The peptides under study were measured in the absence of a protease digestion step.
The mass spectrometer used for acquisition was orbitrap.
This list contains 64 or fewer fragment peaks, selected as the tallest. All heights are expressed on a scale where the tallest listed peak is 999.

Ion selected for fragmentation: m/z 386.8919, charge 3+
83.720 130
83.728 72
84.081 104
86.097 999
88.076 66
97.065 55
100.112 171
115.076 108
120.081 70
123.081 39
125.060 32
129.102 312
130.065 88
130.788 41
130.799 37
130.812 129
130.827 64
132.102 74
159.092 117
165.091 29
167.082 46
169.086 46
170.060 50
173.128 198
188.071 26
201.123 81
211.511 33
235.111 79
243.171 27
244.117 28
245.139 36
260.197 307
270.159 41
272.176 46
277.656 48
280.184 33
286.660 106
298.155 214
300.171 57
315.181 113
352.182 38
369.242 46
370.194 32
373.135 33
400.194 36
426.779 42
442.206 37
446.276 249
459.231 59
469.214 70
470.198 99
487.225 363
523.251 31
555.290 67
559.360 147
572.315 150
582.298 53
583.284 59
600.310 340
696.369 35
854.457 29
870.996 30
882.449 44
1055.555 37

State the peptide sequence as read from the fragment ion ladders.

The 3+ precursor ion, m/z 386.8919, has neutral mass 1157.654 Da.

y fragments, read from the C-terminus, starting with one water and one proton (19.018):
y1 132.102: +113.084 = L/I
y2 260.197: +128.095 = K
y3 446.276: +186.079 = W
y4 559.360: +113.084 = L/I
Beyond the last y ion, up to the whole peptide (MH+): 599.30 = unidentified residues

b series, read from the N-terminus, starting from a proton (1.007):
b(n) 400.194: +399.187 = unidentified residues
b(n) 487.225: +87.031 = S
b(n) 600.310: +113.085 = L/I

Reading, N- to C-terminus: <gap 399.187>SLLWKL (unresolved stretches are given as masses). Leu and Ile weigh the same, so both are written L.

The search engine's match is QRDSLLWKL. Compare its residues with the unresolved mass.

399.187 = QRD (calculated 399.187)
Total: 1157.656 Da calculated, 1157.654 Da from the precursor.

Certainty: confident
Assignments:
| m/z | ion |
|---|---|
| 84.081 | immonium K-NH3 |
| 86.097 | immonium L/I |
| 132.102 | y1 |
| 159.092 | immonium W |
| 173.128 | int SL-CO |
| 201.123 | int SL |
| 235.111 | b4-H2O^2 |
| 243.171 | y2-NH3 |
| 244.117 | b4^2 |
| 260.197 | y2 |
| 272.176 | int LW-CO |
| 280.184 | y4^2 |
| 300.171 | int LW |
| 315.181 | int WK |
| 400.194 | b3 |
| 446.276 | y3 |
| 459.231 | a4 |
| 469.214 | b4-H2O |
| 470.198 | b4-NH3 |
| 487.225 | b4 |
| 559.360 | y4 |
| 572.315 | a5 |
| 582.298 | b5-H2O |
| 583.284 | b5-NH3 |
| 600.310 | b5 |
| 696.369 | b6-NH3 |
| 882.449 | b7-NH3 |